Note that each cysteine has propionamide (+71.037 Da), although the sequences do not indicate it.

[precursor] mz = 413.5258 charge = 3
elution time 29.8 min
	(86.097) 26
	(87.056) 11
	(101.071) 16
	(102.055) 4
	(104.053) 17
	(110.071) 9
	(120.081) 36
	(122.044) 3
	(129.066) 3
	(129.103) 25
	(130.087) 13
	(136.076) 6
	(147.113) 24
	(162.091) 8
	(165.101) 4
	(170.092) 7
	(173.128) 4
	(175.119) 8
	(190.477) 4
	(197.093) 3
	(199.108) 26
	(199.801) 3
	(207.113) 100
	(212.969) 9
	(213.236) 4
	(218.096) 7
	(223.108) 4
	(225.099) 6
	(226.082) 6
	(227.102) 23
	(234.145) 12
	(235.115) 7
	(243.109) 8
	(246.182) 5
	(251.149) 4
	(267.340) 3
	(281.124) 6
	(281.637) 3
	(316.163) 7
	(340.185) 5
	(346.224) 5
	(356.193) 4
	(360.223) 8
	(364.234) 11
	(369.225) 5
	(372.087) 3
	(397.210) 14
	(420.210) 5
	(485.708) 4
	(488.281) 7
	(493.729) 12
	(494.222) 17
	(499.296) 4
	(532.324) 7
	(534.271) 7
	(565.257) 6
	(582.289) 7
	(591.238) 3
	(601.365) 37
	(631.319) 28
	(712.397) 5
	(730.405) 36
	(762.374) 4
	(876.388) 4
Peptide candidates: {"SFQNMPHYSK": 0.99}
Monoisotopic mass: 1237.5550 Da | Protein: Solute carrier family 15 member 2 (SLC15A2, A0ABI0NZN6) | Precursor neutral mass: 1237.556 Da | Residues the ladder does not order: S1-M5
Peak identities: 87.06 is imm N; 101.07 is imm Q; 104.05 is imm M; 110.07 is imm H; 120.08 is imm F; 129.10 is y1-H2O; 130.09 is y1-NH3; 136.08 is imm Y; 147.11 is y1; 199.11 is y3²⁺; 207.11 is a2; 234.15 is y2; 243.11 is int(QN); 316.16 is y5²⁺; 397.21 is y3; 493.73 is y8-H2O²⁺; 494.22 is y8-NH3²⁺; 534.27 is y4; 631.32 is y5

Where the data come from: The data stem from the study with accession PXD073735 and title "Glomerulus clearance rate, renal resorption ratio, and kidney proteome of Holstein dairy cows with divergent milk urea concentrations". Species of origin: Bos taurus. Enzyme: trypsin. For these measurements the instrument was Q Exactive HF.